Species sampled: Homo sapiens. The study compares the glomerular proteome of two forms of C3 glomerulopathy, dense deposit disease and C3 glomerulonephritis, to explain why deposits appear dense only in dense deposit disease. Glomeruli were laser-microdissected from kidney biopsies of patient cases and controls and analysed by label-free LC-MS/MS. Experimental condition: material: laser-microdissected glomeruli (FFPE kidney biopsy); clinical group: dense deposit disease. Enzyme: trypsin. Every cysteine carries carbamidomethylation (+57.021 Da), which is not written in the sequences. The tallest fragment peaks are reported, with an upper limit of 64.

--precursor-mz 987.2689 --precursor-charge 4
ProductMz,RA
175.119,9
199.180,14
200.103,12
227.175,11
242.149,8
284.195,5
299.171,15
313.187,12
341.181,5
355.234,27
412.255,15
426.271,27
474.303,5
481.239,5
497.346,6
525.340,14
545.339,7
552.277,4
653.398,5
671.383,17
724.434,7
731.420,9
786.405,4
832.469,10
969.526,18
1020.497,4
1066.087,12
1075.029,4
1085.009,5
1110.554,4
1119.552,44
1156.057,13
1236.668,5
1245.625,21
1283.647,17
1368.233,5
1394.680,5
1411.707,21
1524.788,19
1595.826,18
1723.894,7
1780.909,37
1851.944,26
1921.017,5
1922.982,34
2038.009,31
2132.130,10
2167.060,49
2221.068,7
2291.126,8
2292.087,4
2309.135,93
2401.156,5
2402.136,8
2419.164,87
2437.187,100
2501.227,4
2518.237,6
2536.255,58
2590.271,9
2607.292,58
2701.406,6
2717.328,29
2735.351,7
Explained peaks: b11 = 1245.625, y6 = 671.383, y20++ = 1066.087, y1 = 175.119, y26 = 2701.406, y11 = 1236.668, y18 = 1921.017, y7 = 786.405
ID: SFFQAATEHLLPMGTALPLLEAQAATHTLVDPITGQR 60% or something else 40%
Probable co-eluting peptide: ILQAVQAAEDAAGQALQQADHTWATVVR [z=3] - b2 = 227.175, b3 = 355.234, b4 = 426.271, y4 = 474.303, b5 = 525.340, y5 = 545.339, b6 = 653.398, b7 = 724.434, y6 = 731.420, y7 = 832.469, y8 = 969.526, y11 = 1283.647, y12 = 1411.707, y13 = 1524.788, y14 = 1595.826, y15 = 1723.894, y16 = 1780.909, y17 = 1851.944, y18 = 1922.982, y19 = 2038.009, y20 = 2167.060, y22 = 2309.135, y23 = 2437.187, y24 = 2536.255, y25 = 2607.292, y26 = 2735.351